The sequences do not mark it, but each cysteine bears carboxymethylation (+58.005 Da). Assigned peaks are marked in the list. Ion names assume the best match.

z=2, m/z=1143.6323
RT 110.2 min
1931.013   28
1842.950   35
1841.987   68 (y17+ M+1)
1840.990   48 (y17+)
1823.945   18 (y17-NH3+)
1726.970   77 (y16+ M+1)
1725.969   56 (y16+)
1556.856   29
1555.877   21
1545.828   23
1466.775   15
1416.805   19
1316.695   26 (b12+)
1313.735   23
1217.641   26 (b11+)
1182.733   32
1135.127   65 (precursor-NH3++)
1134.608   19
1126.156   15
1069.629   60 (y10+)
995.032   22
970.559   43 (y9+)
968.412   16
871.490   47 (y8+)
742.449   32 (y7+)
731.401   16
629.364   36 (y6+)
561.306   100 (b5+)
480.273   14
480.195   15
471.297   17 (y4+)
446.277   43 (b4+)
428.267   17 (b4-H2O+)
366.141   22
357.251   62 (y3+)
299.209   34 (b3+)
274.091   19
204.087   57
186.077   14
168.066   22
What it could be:
  KAVFN(+0.98)GLNQMIVVELGTNPLK (99%)
Precursor error: +2.1 ppm; Matched intensity: 65%; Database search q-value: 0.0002; Measured neutral mass: 2285.250 Da; Stretches of unproven order: K1-V3, G6-I11, G16-T17, P19-K21

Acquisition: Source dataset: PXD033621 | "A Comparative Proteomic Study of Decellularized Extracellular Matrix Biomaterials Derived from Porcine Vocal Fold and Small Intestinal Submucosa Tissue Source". Source organism: Sus scrofa. Sample conditions: material: vocal fold; treatment: decellularized. Digestion of the proteins employed trypsin. The spectra were recorded on Orbitrap Fusion.